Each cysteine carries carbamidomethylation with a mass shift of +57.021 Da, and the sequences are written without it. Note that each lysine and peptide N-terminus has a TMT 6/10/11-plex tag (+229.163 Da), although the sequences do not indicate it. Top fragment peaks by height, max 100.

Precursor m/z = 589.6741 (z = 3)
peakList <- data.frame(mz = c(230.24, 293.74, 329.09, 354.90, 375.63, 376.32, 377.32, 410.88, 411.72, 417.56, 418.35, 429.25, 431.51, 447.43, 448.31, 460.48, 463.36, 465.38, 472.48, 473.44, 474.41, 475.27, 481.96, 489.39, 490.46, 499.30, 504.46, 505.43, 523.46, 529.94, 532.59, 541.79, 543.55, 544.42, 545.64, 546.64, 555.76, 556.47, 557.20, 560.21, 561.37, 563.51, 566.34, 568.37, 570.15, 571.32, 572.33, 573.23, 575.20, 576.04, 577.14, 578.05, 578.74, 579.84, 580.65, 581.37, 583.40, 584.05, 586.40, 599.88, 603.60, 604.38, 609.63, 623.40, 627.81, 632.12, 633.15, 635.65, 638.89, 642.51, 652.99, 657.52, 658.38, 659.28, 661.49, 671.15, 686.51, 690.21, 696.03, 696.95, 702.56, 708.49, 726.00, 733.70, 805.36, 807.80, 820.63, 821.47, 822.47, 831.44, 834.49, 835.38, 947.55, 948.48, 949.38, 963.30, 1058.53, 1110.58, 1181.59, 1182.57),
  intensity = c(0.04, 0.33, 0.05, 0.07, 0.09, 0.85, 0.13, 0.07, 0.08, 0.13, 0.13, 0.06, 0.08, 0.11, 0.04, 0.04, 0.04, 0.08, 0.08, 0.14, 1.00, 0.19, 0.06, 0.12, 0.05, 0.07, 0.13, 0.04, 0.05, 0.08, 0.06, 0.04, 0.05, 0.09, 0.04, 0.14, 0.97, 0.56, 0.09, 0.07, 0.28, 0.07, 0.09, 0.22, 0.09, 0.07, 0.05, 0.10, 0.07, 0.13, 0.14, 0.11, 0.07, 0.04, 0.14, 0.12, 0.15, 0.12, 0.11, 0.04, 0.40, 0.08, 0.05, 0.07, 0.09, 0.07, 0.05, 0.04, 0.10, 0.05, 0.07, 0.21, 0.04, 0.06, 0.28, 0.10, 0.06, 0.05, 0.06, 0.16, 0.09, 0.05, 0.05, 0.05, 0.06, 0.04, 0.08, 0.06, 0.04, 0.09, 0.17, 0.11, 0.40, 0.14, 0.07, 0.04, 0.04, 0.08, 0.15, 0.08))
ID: TNPEYIYAPLK
Confidence in the match: firm
Error: -0.9 ppm
Explained intensity: 41%
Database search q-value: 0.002
Order not fixed by the main ion series: T1-Y5
Explained peaks: 376.32 = y1; 489.39 = y2; 586.40 = y3; 293.74 = y3 2+; 657.52 = y4; 820.63 = y5; 410.88 = y5 2+; 834.49 = b5; 947.55 = b6; 474.41 = b6 2+; 1110.58 = b7; 555.76 = b7 2+; 1181.59 = b8; 584.05 = prec-H2O 3+; 377.32 = y1 13C; 490.46 = y2 13C; 658.38 = y4 13C; 835.38 = b5 13C; 948.48 = b6 13C; 1182.57 = b8 13C

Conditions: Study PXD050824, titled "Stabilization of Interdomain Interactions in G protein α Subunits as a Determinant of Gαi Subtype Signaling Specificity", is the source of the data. The sample originates from Homo sapiens. Enzymatic digestion was performed using trypsin. Mass spectrometer Orbitrap Fusion, fragmentation CID. Fragment masses are of low resolution, good to about 0.5 m/z.